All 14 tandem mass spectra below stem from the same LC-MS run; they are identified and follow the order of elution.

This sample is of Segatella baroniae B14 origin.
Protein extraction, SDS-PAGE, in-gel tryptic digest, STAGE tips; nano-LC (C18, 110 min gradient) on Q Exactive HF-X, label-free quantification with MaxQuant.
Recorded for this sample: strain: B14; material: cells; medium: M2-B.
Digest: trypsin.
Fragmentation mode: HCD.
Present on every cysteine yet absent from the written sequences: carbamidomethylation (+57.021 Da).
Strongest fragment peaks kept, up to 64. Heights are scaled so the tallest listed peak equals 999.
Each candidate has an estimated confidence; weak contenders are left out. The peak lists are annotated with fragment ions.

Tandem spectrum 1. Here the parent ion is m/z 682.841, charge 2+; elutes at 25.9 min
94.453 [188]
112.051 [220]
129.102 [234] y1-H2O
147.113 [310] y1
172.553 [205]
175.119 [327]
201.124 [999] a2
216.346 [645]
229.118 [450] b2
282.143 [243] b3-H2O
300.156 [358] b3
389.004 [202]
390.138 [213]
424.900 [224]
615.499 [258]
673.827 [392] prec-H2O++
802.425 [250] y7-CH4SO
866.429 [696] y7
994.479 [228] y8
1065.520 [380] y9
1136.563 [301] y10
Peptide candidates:
1. EVAAQTM(+15.99)DEVKK 0.90
Precursor neutral mass: 1363.667 Da

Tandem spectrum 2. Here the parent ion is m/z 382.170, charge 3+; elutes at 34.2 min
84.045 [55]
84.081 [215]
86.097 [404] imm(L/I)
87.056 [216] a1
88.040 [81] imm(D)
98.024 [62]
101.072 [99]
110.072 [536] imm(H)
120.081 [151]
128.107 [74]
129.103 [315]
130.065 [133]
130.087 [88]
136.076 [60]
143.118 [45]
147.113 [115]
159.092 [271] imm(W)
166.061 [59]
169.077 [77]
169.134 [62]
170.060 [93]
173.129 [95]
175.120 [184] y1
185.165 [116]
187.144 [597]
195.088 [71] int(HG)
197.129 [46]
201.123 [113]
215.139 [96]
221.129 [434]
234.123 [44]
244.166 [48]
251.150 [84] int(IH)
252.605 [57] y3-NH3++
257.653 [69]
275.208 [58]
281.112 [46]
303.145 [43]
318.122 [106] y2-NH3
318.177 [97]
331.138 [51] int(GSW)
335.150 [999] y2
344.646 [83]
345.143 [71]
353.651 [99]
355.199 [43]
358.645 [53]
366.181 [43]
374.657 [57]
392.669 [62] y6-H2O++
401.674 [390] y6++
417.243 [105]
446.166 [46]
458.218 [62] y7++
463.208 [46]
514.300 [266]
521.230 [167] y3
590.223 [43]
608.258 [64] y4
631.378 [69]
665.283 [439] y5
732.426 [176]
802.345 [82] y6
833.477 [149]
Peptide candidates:
1. NDIHGSWCR 0.99
Precursor neutral mass: 1143.488 Da

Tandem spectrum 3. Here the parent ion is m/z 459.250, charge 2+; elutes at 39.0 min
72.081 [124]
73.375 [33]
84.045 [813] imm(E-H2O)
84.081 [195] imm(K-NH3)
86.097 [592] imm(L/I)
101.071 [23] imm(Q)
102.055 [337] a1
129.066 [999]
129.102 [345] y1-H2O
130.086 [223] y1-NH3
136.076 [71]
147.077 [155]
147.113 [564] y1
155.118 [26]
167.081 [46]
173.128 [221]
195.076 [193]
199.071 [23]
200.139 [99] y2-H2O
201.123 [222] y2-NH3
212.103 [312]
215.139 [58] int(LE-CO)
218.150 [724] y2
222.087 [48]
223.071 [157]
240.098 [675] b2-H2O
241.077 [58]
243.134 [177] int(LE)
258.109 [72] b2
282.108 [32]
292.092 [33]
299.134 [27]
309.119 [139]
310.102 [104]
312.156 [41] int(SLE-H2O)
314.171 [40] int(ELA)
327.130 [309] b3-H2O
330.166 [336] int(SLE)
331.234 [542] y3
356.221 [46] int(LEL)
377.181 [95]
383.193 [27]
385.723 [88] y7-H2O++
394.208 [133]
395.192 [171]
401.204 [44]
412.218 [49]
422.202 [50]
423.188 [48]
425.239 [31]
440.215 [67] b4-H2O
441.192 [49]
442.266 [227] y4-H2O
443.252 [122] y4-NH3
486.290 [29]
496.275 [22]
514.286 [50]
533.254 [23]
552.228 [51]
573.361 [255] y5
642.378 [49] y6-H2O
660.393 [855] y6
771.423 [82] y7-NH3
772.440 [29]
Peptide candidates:
1. EQSLELAK 0.99
Precursor neutral mass: 916.485 Da

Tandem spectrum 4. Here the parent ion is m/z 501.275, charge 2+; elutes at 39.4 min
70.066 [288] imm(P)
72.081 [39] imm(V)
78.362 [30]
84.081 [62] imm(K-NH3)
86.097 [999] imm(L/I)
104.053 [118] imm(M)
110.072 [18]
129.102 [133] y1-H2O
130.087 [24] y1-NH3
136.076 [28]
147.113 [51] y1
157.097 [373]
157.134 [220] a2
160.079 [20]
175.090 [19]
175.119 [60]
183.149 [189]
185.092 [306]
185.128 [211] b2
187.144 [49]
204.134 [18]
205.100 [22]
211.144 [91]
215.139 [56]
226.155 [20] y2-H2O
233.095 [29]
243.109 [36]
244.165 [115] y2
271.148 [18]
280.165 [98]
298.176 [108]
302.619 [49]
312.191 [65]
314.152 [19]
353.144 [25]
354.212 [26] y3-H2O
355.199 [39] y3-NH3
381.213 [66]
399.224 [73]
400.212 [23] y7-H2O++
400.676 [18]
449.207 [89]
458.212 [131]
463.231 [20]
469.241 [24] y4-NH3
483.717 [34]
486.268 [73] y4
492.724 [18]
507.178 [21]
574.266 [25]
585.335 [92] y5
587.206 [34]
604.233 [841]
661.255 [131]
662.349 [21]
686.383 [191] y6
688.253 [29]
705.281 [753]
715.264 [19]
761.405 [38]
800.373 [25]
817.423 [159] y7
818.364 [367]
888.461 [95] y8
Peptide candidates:
1. IAMTVNQPK 0.99
Precursor neutral mass: 1000.535 Da

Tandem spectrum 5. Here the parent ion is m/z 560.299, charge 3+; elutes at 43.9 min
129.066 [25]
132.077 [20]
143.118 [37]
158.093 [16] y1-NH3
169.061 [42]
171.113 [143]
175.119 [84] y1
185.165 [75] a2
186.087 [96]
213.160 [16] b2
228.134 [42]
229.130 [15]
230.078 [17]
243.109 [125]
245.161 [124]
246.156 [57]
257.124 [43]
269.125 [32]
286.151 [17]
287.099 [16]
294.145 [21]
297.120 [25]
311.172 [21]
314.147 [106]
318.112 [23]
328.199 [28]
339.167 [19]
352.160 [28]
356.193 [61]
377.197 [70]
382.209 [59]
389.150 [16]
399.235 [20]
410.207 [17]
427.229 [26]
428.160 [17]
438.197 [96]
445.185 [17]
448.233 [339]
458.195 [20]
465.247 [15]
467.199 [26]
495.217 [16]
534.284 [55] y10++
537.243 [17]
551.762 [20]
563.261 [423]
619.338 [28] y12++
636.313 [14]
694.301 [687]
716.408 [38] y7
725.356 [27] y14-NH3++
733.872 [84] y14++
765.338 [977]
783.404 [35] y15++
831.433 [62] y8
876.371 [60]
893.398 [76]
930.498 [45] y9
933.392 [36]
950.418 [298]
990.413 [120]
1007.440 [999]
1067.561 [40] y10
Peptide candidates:
1. LVNDGIHVDGVEAGKR 0.90
Precursor neutral mass: 1677.875 Da
Probably mixed in: IGGQAMDAMAR, charge 2, m/z 560.77; its peaks: 171.113 b2 | 228.134 b3 | 246.156 y2 | 356.193 b4 | 377.197 y3 | 427.229 b5 | 448.233 y4 | 563.261 y5 | 694.301 y6 | 765.338 y7 | 893.398 y8 | 950.418 y9 | 1007.440 y10

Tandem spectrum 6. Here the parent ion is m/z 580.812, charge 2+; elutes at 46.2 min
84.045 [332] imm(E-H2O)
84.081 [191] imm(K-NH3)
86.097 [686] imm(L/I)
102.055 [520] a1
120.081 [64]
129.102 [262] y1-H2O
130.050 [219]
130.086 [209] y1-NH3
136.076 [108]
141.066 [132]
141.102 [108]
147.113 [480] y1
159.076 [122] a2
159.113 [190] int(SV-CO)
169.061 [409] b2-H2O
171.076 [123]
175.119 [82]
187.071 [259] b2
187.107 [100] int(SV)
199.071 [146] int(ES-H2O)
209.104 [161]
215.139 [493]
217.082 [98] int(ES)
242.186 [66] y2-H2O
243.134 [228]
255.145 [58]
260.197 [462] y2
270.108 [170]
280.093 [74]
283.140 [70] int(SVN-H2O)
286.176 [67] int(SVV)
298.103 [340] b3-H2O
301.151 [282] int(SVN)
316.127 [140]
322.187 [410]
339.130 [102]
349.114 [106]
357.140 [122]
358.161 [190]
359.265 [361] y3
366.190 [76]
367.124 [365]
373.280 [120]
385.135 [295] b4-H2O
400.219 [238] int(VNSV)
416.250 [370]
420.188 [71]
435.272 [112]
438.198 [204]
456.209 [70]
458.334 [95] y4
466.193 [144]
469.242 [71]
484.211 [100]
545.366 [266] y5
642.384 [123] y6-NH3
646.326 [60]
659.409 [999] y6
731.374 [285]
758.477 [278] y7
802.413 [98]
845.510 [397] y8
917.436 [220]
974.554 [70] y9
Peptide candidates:
1. EGESVNSVVLK 0.99
Precursor neutral mass: 1159.609 Da

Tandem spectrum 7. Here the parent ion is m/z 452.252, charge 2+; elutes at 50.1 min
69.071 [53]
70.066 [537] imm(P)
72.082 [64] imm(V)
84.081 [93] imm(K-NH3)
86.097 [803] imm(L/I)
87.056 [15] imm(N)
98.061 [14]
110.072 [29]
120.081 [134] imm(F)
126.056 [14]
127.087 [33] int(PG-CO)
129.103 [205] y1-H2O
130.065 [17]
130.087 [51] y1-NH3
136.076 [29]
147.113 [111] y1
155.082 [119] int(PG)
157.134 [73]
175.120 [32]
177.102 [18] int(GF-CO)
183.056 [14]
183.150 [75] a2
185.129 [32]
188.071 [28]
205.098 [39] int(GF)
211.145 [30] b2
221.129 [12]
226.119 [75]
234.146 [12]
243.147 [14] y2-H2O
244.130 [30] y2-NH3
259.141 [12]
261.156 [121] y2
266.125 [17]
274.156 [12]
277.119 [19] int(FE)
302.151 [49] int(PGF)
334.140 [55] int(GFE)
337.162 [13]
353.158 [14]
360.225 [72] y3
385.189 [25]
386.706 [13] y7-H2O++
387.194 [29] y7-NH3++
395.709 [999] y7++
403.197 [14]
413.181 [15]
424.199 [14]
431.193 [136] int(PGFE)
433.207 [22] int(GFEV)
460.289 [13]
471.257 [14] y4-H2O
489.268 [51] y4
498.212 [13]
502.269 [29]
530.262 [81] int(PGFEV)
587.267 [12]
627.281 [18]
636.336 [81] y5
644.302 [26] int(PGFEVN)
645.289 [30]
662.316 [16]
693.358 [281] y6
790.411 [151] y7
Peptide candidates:
1. IPGFEVNK 0.99
Precursor neutral mass: 902.489 Da

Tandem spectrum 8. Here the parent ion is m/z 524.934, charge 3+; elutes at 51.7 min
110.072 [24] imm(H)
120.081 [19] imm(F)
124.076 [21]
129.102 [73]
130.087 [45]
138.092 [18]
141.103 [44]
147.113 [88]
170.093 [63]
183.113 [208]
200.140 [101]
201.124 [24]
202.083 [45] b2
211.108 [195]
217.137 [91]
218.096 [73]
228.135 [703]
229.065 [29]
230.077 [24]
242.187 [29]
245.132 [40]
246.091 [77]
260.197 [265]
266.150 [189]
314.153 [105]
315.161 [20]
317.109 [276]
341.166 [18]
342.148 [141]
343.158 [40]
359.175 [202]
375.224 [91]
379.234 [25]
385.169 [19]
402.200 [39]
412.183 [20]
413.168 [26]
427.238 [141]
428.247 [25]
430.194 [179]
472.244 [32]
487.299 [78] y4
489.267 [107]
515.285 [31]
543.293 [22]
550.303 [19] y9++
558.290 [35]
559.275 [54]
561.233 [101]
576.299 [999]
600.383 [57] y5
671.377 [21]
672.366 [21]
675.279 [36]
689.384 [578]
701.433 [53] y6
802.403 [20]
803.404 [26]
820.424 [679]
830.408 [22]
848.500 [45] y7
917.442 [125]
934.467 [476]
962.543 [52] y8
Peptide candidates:
1. NSNGTHNFTIAQLR 0.90
Precursor neutral mass: 1571.780 Da
Probably mixed in: INMISNDLK, charge 2, m/z 524.28; its peaks: 147.113 y1 | 228.135 b2 | 260.197 y2 | 359.175 b3 | 375.224 y3 | 489.267 y4 | 576.299 y5 | 689.384 y6 | 820.424 y7 | 934.467 y8

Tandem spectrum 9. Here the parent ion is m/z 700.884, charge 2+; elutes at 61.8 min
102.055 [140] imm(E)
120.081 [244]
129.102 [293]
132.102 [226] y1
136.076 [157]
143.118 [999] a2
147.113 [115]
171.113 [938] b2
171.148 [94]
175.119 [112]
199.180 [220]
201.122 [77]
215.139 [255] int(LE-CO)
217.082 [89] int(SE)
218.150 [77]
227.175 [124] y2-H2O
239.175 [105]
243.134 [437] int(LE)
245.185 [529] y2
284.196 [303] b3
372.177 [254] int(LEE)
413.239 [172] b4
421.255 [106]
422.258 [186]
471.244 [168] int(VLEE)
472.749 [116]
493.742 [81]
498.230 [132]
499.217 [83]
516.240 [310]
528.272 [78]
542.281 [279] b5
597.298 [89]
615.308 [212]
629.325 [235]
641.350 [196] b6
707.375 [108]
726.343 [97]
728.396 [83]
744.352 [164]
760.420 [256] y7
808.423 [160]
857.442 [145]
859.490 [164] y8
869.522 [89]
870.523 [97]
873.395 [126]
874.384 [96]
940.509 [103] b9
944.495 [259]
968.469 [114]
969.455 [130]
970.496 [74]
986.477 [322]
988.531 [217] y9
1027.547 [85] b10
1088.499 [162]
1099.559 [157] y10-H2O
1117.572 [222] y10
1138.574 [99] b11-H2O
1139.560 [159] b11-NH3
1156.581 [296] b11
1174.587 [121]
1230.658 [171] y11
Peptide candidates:
1. AVLEEVKGNSELL 0.99
Precursor neutral mass: 1399.753 Da

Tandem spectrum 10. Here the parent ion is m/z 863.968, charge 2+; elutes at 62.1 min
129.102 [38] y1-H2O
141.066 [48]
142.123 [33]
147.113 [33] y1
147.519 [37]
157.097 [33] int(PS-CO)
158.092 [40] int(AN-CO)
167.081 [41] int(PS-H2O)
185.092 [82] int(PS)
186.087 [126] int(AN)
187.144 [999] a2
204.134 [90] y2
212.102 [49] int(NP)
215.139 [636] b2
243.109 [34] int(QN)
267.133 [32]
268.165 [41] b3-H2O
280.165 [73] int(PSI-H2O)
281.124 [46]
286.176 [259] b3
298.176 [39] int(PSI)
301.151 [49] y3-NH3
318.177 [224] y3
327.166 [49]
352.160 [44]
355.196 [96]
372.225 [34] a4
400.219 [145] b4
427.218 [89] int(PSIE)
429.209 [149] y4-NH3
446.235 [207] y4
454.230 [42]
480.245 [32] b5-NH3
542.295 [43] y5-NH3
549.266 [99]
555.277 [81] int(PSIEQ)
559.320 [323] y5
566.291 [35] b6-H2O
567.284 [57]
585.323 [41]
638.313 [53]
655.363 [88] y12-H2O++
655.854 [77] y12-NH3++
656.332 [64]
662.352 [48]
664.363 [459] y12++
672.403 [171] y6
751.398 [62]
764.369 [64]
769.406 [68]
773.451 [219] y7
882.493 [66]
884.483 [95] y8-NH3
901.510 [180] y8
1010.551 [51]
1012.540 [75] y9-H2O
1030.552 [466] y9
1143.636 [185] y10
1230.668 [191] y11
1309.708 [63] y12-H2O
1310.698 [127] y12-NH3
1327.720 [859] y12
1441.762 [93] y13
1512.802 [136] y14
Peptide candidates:
1. TIANPSIEQTLLQNGK 0.99
Precursor neutral mass: 1725.921 Da

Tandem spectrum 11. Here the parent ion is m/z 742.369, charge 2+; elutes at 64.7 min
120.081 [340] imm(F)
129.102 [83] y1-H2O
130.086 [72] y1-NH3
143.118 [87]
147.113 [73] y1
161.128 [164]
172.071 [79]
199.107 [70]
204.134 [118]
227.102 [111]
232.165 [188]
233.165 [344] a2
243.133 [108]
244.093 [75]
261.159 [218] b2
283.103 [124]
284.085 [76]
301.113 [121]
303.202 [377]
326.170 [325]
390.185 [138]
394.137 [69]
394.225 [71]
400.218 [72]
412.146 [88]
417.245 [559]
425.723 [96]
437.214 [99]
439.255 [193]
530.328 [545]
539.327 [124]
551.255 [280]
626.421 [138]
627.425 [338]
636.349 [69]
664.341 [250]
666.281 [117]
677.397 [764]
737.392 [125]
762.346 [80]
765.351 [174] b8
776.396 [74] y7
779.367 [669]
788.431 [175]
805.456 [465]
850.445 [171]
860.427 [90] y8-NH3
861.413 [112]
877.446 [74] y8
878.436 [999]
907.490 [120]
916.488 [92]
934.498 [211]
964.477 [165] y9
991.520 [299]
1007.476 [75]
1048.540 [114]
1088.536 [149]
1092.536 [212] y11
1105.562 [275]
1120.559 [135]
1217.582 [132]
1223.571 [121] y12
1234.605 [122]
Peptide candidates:
1. LFMGASTGNMLVDK 0.99
Precursor neutral mass: 1482.723 Da

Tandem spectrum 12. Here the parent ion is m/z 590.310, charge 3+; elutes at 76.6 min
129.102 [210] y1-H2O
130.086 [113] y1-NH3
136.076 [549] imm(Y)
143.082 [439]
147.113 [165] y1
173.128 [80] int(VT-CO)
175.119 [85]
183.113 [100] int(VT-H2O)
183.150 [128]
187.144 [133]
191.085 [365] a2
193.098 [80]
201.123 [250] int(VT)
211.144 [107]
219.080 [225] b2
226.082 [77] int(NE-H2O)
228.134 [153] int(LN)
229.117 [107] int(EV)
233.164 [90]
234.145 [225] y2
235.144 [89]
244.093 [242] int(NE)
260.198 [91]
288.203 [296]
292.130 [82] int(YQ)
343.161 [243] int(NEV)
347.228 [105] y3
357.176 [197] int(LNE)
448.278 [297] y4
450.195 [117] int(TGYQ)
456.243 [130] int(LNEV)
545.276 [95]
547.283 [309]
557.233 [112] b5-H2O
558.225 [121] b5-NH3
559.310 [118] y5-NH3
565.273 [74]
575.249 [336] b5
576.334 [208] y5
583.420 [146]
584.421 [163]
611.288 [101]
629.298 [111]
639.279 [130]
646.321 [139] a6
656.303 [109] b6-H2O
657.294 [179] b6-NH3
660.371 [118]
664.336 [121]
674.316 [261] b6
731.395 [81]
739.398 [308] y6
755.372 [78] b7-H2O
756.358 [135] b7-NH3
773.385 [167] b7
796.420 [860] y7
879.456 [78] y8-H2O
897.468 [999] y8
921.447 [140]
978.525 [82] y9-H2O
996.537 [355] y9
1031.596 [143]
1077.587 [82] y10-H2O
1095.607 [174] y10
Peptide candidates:
1. SMLNEVVVTGYQTLSK 0.99
Precursor neutral mass: 1767.908 Da

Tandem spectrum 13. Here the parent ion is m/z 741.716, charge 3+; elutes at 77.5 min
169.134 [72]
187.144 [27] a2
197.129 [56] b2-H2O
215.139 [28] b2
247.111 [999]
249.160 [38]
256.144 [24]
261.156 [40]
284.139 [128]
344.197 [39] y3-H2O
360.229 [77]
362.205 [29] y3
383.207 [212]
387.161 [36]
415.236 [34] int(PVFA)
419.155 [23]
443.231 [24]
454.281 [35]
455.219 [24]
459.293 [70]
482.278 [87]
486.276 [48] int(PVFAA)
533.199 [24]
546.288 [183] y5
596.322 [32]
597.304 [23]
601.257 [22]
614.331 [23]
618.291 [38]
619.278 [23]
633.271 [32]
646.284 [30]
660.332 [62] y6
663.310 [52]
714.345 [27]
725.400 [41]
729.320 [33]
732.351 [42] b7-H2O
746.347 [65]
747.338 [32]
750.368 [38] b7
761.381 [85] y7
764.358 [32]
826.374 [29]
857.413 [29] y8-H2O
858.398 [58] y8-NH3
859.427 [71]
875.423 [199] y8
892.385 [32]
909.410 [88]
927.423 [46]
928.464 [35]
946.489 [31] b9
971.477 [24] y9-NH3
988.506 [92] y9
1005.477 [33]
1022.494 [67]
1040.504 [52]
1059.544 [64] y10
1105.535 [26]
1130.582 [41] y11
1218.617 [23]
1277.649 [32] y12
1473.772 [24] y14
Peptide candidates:
1. ITDSFSVPVFAAINTNPSSQK 0.99
Precursor neutral mass: 2222.126 Da

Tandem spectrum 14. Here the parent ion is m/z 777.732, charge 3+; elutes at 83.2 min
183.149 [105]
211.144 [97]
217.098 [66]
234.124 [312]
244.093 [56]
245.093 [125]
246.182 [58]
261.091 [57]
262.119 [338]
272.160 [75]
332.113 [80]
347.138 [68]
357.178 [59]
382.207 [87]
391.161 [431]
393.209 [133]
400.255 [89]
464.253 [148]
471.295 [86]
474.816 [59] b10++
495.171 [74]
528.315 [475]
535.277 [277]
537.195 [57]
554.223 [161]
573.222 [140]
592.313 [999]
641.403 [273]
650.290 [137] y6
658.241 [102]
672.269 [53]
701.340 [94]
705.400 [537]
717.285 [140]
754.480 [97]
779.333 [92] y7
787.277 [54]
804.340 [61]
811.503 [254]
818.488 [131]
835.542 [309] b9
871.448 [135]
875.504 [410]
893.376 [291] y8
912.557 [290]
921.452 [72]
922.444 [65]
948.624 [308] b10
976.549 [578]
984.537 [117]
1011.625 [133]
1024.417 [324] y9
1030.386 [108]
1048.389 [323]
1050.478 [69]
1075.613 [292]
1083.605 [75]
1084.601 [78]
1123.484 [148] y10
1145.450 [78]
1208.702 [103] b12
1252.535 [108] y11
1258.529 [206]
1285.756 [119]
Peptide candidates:
1. LAGLKPVGVLMEVMNEDGTMAR 0.90
Precursor neutral mass: 2330.174 Da
Probably mixed in: NFEYYSEDPIVTGLIGAAM(+15.99)VK, charge 3, m/z 778.38; its peaks: 246.182 y2 | 262.119 b2 | 391.161 b3 | 464.253 y4 | 554.223 b4 | 592.313 y6 | 717.285 b5 | 875.504 y9 | 976.549 y10 | 1048.389 b8 | 1075.613 y11 | 1258.529 b10 | 1285.756 y13